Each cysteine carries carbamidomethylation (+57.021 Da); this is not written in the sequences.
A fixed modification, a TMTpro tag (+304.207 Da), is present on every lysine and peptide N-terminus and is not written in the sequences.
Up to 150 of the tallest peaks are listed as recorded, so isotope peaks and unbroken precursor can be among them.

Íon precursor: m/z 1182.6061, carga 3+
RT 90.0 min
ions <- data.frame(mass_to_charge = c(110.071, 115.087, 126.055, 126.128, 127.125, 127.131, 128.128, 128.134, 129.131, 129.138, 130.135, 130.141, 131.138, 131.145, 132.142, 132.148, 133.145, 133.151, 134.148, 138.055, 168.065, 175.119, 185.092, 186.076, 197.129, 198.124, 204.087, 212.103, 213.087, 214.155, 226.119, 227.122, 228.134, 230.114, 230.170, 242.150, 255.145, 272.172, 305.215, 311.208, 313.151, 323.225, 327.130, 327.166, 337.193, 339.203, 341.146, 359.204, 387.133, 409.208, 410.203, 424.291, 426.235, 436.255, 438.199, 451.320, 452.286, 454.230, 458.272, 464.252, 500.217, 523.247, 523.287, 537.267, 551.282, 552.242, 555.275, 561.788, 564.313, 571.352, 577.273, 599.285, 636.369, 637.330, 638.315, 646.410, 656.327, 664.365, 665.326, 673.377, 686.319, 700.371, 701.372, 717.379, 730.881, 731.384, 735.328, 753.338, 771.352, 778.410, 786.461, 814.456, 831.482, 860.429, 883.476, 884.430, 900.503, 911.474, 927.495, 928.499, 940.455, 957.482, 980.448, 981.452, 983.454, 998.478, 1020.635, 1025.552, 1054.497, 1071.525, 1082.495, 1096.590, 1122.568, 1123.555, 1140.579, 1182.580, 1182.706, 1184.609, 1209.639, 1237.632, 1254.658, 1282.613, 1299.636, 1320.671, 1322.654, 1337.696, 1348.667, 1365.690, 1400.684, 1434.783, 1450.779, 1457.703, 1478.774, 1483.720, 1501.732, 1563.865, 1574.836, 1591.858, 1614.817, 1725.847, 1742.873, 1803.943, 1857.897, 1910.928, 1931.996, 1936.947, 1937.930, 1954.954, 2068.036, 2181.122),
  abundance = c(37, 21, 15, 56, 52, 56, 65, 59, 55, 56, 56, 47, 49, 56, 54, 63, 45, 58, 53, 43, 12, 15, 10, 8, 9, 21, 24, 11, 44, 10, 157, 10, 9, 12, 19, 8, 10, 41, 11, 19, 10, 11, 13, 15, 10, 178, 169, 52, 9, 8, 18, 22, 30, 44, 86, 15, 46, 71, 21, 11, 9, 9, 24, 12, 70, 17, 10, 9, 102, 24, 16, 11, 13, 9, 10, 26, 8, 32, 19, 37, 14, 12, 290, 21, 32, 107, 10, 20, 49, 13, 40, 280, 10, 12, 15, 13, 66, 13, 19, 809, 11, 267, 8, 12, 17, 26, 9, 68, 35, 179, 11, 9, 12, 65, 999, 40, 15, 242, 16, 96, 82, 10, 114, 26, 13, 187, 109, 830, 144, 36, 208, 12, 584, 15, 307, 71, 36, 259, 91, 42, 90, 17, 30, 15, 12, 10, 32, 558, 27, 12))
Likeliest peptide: MQHLNPDPQLIPDQITTDINPECLVSPR
Probability: 99%
Not ruled out: -
Modified residues: only the fixed ones | Formula: C147[13C]7H250N40[15N]2O49S2 | Theoretical neutral mass: 3544.7979 Da | Error: -0.4 ppm | Explained intensity: 91% | Bond coverage: 27 of 27 | From protein: FERM domain containing kindlin 2 (Fermt2, A0A8I6G699) | Location: 745-772 | Taxon: Rattus norvegicus | Observed mass: 3544.796 Da | Order taken from the database: none
Peak identities: 110.07 -> imm H | 126.13 -> tag reporter | 127.13 -> tag reporter | 127.13 -> tag reporter | 128.13 -> tag reporter | 128.13 -> tag reporter | 129.13 -> tag reporter | 129.14 -> tag reporter | 130.14 -> tag reporter | 130.14 -> tag reporter | 131.14 -> tag reporter | 131.15 -> tag reporter | 132.14 -> tag reporter | 132.15 -> tag reporter | 133.15 -> tag reporter | 133.15 -> tag reporter | 134.15 -> tag reporter | 175.12 -> y1 | 185.09 -> internal SP | 198.12 -> internal PQ-CO | 212.10 -> internal NP | 213.09 -> internal PD | 214.16 -> internal QL-CO | 226.12 -> internal PQ | 227.12 -> internal PQ isotope | 228.13 -> internal LN | 242.15 -> internal QL | 255.15 -> y2-NH3 | 272.17 -> y2 | 305.22 -> tag ion | 327.13 -> internal NPD | 339.20 -> internal PQL | 341.15 -> internal DPQ | 359.20 -> y3 | 387.13 -> internal PEC | 436.26 -> b1 | 438.20 -> internal PDPQ | 452.29 -> internal PQLI | 454.23 -> internal DPQL | 458.27 -> y4 | 500.22 -> internal PECL | 551.28 -> internal PDPQL | 555.28 -> internal PDQIT | 561.79 -> b7-H2O++ | 564.31 -> b2 | 571.35 -> y5 | 599.29 -> internal PECLV | 656.33 -> internal PDQITT | 664.37 -> internal PDPQLI | 673.38 -> a3 | 686.32 -> internal PECLVS | 701.37 -> b3 | 730.88 -> b10-H2O++ | 731.38 -> y6 | 786.46 -> a4 | 814.46 -> b4 | 860.43 -> y7 | 900.50 -> a5 | 911.47 -> b5-NH3 | 928.50 -> b5 | 940.46 -> y8-NH3 | 957.48 -> y8 | 1025.55 -> b6 | 1054.50 -> y9-NH3 | 1071.53 -> y9 | 1122.57 -> b7-H2O | 1123.56 -> b7-NH3 | 1140.58 -> b7 | 1184.61 -> y10 | 1209.64 -> a8 | 1237.63 -> b8 | 1282.61 -> y11-NH3 | 1299.64 -> y11 | 1337.70 -> a9 | 1348.67 -> b9-NH3 | 1365.69 -> b9 | 1400.68 -> y12 | 1450.78 -> a10 | 1478.77 -> b10 | 1483.72 -> y13-H2O | 1501.73 -> y13 | 1563.87 -> a11 | 1574.84 -> b11-NH3 | 1591.86 -> b11 | 1614.82 -> y14 | 1725.85 -> y15-NH3 | 1742.87 -> y15 | 1803.94 -> b13 | 1857.90 -> y16 | 1932.00 -> b14 | 1936.95 -> y17-H2O | 1937.93 -> y17-NH3 | 1954.95 -> y17 | 2068.04 -> y18 | 2181.12 -> y19

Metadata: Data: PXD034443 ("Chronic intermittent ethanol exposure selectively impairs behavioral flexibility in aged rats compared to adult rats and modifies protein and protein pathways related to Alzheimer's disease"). Sample source (organism): Rattus norvegicus. The sample: material: hippocampus; time: young adult (8 weeks old at start); tmt mix: ethanol gavage and water gavage rats; fraction: 22. The peptides result from digestion with trypsin. For these measurements the instrument was Q Exactive HF.